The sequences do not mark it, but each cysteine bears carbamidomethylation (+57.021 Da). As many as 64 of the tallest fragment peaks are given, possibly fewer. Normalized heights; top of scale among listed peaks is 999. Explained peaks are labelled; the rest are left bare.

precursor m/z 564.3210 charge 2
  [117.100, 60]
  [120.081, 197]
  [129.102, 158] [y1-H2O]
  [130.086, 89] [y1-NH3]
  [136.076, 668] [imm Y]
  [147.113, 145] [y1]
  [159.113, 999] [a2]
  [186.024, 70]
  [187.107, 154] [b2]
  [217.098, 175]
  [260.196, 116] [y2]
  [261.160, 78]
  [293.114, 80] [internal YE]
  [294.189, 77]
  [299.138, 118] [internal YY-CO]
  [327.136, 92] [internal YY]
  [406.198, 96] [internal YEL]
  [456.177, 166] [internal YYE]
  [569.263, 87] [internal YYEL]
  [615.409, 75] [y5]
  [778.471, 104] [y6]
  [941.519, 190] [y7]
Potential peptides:
- SVYYELLIK: 0.99
Mods: none; Elemental formula: C55H86N10O15; Calculated mass: 1126.6274 Da; Precursor mass error: +0.0 ppm; Explained intensity: 84%; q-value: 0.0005; Protein match: Tyrosine--tRNA ligase (H312_01717, A0A059F0Q4); Location: 90-98; Species: Anncaliia algerae; Neutral mass: 1126.627 Da; Order not fixed by the main ion series: S1-V2, E5-L7

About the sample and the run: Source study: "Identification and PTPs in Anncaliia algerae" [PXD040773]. Source species: Anncaliia algerae. Experimental condition: material: purified polar tubes from germinated spores; extract: sequential extract: 2.5% SDS, then 2.5% SDS with 100 mM DTT. The protein sample was treated with trypsin for digestion. These are HCD spectra acquired on Q Exactive HF.